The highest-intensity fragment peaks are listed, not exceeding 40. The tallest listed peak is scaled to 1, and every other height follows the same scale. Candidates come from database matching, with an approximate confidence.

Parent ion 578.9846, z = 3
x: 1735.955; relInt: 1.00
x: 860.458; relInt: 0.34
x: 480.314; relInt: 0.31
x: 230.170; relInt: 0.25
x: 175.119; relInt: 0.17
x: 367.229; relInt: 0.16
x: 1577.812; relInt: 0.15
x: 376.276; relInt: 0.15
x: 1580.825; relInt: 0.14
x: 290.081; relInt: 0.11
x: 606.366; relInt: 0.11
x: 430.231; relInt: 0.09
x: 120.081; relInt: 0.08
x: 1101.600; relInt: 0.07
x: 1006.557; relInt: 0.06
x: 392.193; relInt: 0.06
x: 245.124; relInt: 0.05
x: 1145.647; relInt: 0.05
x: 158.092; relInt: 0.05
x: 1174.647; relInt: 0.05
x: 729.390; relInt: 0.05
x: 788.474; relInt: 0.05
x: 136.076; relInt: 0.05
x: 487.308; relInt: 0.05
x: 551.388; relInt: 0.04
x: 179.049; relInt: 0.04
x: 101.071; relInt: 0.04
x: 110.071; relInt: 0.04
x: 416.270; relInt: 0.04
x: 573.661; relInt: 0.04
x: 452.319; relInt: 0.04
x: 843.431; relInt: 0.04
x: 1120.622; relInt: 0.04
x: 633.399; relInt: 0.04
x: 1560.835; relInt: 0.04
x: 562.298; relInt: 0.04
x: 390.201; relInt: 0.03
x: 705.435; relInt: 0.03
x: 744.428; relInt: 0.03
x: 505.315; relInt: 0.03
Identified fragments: 175.119 is y1 +R, 729.390 is y7, 390.201 is b1 +[TMT6plex]-C[Carbamidomethyl], 1006.557 is b4 +VC[Carbamidomethyl]K[TMT6plex], 1174.647 is b6 +PA, 1560.835 is b10, 158.092 is y1-17, 230.170 is cleaved tag
Match: [TMT6plex]-C[Carbamidomethyl]VC[Carbamidomethyl]K[TMT6plex]PAVTGER
Match confidence: 90%
Molecular formula: C67[13C]8H129N19[15N]2O21S2; Calculated mass: 1733.9322 Da; Error: -0.2 ppm; Bonds covered: 4 of 10; Source protein: Laminin subunit gamma-2 (LAMC2, Q13753); Protein positions: 155-165; Protein's organism: Homo sapiens; Neutral mass: 1733.932 Da

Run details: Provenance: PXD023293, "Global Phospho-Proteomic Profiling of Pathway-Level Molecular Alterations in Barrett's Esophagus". Species: Homo sapiens. Recorded for this sample: material: esophageal biopsy; multiplexed: Barrett's esophagus, paired adjacent normal and non-Barrett's control biopsies. Proteins were subjected to digestion with trypsin. These spectra were measured on Q Exactive HF-X. These are deconvoluted peaks, so an ion of higher charge, the precursor included, can appear at its 1+ m/z.